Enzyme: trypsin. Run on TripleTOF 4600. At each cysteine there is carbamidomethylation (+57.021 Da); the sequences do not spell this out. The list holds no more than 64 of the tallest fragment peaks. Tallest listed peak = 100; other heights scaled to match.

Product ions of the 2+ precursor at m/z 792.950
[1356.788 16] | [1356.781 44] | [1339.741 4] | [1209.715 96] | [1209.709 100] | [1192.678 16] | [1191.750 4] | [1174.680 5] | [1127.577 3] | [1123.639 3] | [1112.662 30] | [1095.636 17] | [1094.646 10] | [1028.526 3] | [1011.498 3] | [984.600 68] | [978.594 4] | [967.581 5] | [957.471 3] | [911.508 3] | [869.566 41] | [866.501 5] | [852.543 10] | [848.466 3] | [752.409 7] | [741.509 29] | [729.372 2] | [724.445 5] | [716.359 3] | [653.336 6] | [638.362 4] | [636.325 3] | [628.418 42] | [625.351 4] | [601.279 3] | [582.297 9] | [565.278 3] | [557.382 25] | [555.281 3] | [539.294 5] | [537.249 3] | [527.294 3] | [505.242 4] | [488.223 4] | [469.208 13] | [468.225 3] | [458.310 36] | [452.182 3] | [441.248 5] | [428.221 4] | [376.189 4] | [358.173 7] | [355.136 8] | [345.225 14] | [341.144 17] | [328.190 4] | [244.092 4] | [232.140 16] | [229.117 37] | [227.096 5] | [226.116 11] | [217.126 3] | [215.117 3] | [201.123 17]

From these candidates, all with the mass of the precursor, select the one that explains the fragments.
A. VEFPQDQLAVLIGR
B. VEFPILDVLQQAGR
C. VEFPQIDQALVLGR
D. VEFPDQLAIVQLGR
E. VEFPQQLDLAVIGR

Answer: A

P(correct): 99%
Annotation:
* 201.123 = a2
* 215.117 = y2-NH3
* 229.117 = b2
* 232.140 = y2
* 345.225 = y3
* 358.173 = b3-H2O
* 376.189 = b3
* 458.310 = y4
* 469.208 = internal PQDQ
* 557.382 = y5
* 628.418 = y6
* 741.509 = y7
* 852.543 = y8-NH3
* 869.566 = y8
* 957.471 = b8
* 967.581 = y9-NH3
* 984.600 = y9
* 1011.498 = b9-NH3
* 1028.526 = b9
* 1094.646 = y10-H2O
* 1095.636 = y10-NH3
* 1112.662 = y10
* 1127.577 = b10
* 1192.678 = y11-NH3
* 1209.709 = y11
* 1339.741 = y12-NH3
* 1356.781 = y12